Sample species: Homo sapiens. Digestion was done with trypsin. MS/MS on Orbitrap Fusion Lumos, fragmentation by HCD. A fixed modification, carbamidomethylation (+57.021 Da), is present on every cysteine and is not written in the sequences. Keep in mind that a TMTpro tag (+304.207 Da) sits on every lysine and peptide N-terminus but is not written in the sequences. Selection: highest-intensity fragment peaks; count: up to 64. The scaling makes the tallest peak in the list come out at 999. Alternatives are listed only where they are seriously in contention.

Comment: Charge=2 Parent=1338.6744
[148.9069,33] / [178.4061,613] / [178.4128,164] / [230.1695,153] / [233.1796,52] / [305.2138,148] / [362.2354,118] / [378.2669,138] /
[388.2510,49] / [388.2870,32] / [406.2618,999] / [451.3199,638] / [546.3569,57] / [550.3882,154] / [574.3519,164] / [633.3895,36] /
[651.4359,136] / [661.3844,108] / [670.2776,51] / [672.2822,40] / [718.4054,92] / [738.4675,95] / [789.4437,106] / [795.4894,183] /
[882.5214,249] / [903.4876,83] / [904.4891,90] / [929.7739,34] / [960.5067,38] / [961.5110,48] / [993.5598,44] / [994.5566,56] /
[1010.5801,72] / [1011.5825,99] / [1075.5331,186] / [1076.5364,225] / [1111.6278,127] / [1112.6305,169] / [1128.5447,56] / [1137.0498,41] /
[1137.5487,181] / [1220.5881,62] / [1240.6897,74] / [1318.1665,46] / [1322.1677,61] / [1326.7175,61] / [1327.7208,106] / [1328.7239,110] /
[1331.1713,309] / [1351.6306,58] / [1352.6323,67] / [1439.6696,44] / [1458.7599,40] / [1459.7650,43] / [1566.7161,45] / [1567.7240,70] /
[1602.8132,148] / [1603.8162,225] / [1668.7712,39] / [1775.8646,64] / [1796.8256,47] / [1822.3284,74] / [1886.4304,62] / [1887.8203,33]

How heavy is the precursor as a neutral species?
Neutral mass = 2 × (m/z − 1.00728) = 2675.334 Da.

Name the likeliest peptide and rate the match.
TPASGANGDGSMSQTQSGSTVK
P(correct): 0.99

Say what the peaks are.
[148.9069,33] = unassigned / [178.4061,613] = unassigned / [178.4128,164] = unassigned / [230.1695,153] = unassigned / [233.1796,52] = unassigned / [305.2138,148] = whole tag / [362.2354,118] = unassigned / [378.2669,138] = a1 /
[388.2510,49] = unassigned / [388.2870,32] = unassigned / [406.2618,999] = b1 / [451.3199,638] = y1 / [546.3569,57] = a3 / [550.3882,154] = y2 / [574.3519,164] = b3 / [633.3895,36] = a4 /
[651.4359,136] = y3 / [661.3844,108] = b4 / [670.2776,51] = unassigned / [672.2822,40] = unassigned / [718.4054,92] = b5 / [738.4675,95] = y4 / [789.4437,106] = b6 / [795.4894,183] = y5 /
[882.5214,249] = y6 / [903.4876,83] = b7 / [904.4891,90] = b7+i / [929.7739,34] = unassigned / [960.5067,38] = b8 / [961.5110,48] = unassigned / [993.5598,44] = y7-NH3 / [994.5566,56] = unassigned /
[1010.5801,72] = y7 / [1011.5825,99] = unassigned / [1075.5331,186] = b9 / [1076.5364,225] = b9+i / [1111.6278,127] = y8 / [1112.6305,169] = y8+i / [1128.5447,56] = unassigned / [1137.0498,41] = unassigned /
[1137.5487,181] = unassigned / [1220.5881,62] = unassigned / [1240.6897,74] = unassigned / [1318.1665,46] = unassigned / [1322.1677,61] = unassigned / [1326.7175,61] = y10 / [1327.7208,106] = unassigned / [1328.7239,110] = unassigned /
[1331.1713,309] = unassigned / [1351.6306,58] = unassigned / [1352.6323,67] = unassigned / [1439.6696,44] = unassigned / [1458.7599,40] = unassigned / [1459.7650,43] = unassigned / [1566.7161,45] = unassigned / [1567.7240,70] = unassigned /
[1602.8132,148] = unassigned / [1603.8162,225] = unassigned / [1668.7712,39] = unassigned / [1775.8646,64] = unassigned / [1796.8256,47] = unassigned / [1822.3284,74] = unassigned / [1886.4304,62] = unassigned / [1887.8203,33] = unassigned

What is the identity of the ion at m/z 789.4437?
m/z 789.4437 = b6; the first 6 residues (TPASGA), charge 1+.

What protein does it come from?
Protease 1 (P15636, Achromobacter lyticus), residues 290 to 311.

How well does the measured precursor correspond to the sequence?
Error +0.9 ppm vs. calculated m/z 1338.6732.

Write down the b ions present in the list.
b1, b3, b4, b5, b6, b7, b8 and b9.